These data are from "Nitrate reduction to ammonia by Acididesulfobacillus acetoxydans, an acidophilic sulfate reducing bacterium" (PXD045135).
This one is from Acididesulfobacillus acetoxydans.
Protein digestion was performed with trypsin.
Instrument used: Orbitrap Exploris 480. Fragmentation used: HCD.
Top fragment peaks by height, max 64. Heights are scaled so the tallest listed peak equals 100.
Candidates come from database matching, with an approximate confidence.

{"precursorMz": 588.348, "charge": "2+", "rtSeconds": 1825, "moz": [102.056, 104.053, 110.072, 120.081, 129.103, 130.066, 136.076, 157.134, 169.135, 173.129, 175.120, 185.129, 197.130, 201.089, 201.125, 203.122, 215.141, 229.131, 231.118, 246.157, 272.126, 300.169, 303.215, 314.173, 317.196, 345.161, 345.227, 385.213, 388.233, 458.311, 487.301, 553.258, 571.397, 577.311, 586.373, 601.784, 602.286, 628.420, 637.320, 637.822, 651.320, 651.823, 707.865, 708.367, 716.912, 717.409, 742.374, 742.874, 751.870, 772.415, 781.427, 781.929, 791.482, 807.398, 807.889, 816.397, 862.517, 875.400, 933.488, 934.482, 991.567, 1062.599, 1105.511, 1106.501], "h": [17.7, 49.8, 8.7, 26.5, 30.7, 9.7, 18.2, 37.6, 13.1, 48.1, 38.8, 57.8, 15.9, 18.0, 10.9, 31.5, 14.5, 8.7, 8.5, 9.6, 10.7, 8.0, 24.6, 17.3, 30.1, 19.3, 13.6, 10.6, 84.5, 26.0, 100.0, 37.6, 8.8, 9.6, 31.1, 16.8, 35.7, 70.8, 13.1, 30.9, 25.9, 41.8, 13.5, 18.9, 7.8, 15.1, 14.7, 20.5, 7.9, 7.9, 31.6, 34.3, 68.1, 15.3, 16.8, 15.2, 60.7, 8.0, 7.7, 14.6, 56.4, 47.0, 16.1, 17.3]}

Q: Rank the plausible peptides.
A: IAEAYGILGIR (confidence 0.99)

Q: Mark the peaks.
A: 175.12 [y1], 345.23 [y3], 458.31 [y4], 571.40 [y5], 628.42 [y6], 791.48 [y7], 862.52 [y8], 991.57 [y9], 1062.60 [y10], 185.13 [b2], 314.17 [b3], 385.21 [b4], 157.13 [a2], 272.13 [internal AEA], 102.06 [imm. E], 136.08 [imm. Y]
Another precursor seems to contribute: MVNIAMHGHNPVLSEMVVAAAR, 4+, precursor 587.55. Ions: 231.12 [b2], 246.16 [y2], 317.20 [y3], 345.16 [b3], 388.23 [y4], 487.30 [y5], 586.37 [y6], 717.41 [y7], 933.49 [y9], 1105.51 [b10]